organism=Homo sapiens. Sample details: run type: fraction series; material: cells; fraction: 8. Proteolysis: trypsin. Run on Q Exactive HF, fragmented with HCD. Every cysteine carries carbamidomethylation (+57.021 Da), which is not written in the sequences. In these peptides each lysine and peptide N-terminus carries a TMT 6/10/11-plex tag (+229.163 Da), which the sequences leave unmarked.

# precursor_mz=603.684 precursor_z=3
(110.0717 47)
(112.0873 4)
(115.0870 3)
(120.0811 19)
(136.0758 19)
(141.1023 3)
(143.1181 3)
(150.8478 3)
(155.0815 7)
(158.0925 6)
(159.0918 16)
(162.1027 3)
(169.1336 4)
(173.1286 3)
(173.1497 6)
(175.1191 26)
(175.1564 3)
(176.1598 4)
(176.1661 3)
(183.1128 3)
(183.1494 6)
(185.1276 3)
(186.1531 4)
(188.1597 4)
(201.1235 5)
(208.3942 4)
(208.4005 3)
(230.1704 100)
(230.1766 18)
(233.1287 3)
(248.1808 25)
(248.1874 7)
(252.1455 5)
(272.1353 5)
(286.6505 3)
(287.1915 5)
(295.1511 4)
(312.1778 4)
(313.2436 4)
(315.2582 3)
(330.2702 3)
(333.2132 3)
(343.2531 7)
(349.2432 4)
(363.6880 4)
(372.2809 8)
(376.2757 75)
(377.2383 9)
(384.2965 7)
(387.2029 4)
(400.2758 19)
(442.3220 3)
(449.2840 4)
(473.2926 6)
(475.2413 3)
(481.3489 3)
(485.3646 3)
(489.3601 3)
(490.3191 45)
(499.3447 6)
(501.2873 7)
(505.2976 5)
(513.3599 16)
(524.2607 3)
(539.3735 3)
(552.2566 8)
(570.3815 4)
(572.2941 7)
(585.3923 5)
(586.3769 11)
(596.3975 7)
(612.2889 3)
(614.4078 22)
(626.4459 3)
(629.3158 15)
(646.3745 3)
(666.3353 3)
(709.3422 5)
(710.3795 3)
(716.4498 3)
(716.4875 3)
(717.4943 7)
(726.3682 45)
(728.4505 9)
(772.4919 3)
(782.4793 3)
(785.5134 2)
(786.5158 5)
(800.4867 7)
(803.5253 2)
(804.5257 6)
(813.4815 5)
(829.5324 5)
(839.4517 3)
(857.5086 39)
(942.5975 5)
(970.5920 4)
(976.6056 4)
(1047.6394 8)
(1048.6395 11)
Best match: GIITWGLLPGPYHR (0.99)
Formula: C84[13C]4H134N21[15N]O19
Matched intensity: 50%
Bond coverage: 13 of 13
Organism: Homo sapiens
Measured neutral mass: 1808.030 Da
Residues whose order the peaks leave open: none
Explained peaks: 110.0717 is imm(H); 112.0873 is imm(R-17); 136.0758 is imm(Y); 158.0925 is y1-17; 159.0918 is imm(W); 175.1191 is y1; 230.1704 is cleaved tag; 286.6505 is y4^2; 287.1915 is b1; 295.1511 is y2-17; 312.1778 is y2; 363.6880 is y6^2; 372.2809 is a2; 400.2758 is b2; 475.2413 is y3; 485.3646 is a3; 513.3599 is b3; 552.2566 is int. PGPYH; 572.2941 is y4; 596.3975 is b4-18; 612.2889 is y5-17; 614.4078 is b4; 629.3158 is y5; 709.3422 is y6-17; 726.3682 is y6; 772.4919 is a5; 782.4793 is b5-18; 800.4867 is b5; 839.4517 is y7; 857.5086 is b6; 942.5975 is a7; 970.5920 is b7